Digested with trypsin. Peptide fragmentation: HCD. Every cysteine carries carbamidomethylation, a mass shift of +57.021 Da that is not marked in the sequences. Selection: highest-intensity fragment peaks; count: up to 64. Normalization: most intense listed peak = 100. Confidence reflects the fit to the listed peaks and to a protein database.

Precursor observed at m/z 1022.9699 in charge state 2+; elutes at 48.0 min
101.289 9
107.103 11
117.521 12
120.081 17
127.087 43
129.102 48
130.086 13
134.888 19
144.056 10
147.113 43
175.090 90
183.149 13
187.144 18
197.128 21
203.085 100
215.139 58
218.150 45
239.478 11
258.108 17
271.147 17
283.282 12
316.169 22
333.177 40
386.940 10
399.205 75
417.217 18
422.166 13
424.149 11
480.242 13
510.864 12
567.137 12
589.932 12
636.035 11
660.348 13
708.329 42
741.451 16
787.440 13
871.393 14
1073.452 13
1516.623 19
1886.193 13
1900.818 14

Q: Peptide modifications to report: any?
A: No reportable modification.

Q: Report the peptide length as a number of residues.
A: The peptide has 19 residues.

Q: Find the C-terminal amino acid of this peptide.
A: Residue: lysine (K).

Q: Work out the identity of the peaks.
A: b2+ (203.085) | a2+ (175.090) | b4-H2O+ (399.205) | int(IT) (215.139) | y1-H2O+ (129.102) | y2+ (218.150) | y1+ (147.113) | y7+ (708.329) | y3+ (333.177) | b3+ (316.169) | int(IT-H2O) (197.128) | int(IT-CO) (187.144) | b4+ (417.217) | int(QE) (258.108) | Imm-F (120.081) | y8+ (871.393) | y10+ (1073.452) | y1-NH3+ (130.086) | y4+ (480.242)

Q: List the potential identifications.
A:
#1 AMITLGQEQDSYGGNFDAK (high)

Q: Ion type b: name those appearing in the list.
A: b2, b3 and b4.

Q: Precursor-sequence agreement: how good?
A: Against the calculated m/z of 1022.9677, the error is +2.2 ppm.

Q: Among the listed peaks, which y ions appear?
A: y1, y2, y3, y4, y7, y8 and y10.